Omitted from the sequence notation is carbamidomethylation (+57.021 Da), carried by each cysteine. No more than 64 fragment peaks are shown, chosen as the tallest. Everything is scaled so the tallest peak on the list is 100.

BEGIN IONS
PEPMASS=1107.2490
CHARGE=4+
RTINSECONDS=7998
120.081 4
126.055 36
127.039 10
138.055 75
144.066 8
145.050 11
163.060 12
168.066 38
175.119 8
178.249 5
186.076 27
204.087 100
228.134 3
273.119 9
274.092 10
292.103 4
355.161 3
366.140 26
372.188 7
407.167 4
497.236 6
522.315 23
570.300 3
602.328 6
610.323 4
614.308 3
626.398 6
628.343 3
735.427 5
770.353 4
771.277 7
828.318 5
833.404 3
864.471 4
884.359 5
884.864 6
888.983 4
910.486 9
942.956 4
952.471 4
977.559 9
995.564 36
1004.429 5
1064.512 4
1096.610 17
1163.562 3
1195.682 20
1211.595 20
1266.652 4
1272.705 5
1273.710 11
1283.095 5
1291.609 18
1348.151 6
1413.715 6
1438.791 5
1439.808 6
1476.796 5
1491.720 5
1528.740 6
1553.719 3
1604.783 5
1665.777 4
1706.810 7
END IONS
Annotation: nothing assigned
Likeliest peptide: unknown

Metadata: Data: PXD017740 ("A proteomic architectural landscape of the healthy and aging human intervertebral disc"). Source species: Homo sapiens. Sample details: material: intervertebral disc; extract: 4M guanidine hydrochloride extract, tryptic peptides; fraction: high pH reversed-phase fraction 2. The proteins underwent trypsin digestion. The instrument was Orbitrap Fusion Lumos, and the fragmentation method was HCD.